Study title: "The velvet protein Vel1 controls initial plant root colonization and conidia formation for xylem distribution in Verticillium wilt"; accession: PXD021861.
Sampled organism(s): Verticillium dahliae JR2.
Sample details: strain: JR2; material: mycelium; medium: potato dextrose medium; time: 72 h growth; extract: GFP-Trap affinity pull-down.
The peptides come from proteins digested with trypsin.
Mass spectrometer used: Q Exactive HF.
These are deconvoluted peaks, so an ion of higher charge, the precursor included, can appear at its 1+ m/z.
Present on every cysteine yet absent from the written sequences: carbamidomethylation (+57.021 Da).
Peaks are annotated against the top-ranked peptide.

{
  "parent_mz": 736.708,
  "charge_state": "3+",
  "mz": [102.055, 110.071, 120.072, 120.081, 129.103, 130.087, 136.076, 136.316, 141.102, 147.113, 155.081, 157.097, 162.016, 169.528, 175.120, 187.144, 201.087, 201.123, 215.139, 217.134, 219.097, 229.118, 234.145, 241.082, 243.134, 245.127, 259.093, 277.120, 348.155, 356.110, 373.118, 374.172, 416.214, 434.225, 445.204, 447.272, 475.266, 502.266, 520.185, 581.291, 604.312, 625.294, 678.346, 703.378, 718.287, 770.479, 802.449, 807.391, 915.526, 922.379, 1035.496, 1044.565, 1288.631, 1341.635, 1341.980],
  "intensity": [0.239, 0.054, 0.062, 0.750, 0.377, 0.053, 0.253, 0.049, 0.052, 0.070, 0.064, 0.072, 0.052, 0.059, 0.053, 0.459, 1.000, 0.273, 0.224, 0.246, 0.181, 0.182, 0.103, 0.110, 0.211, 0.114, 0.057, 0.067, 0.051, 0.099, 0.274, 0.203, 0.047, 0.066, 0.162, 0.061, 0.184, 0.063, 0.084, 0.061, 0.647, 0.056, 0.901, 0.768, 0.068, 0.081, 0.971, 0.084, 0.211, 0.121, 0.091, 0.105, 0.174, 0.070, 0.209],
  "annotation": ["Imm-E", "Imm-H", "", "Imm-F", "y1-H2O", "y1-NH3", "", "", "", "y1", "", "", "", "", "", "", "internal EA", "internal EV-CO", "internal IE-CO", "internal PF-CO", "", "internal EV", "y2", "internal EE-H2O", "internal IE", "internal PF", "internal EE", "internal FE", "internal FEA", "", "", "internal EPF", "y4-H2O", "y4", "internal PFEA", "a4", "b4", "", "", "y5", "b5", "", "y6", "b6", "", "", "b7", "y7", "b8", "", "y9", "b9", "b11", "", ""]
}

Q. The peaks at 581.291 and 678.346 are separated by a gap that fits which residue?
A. The observed gap, 97.055, agrees with the residue mass of proline (P), 97.053.

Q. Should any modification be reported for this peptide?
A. Yes (cyclisation to pyroglutamate on the N-terminus).

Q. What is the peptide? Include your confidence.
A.
- [-17.0265]-QLLHEVVIEEDLEPFEASK, 99%

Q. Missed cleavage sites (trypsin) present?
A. No missed cleavages.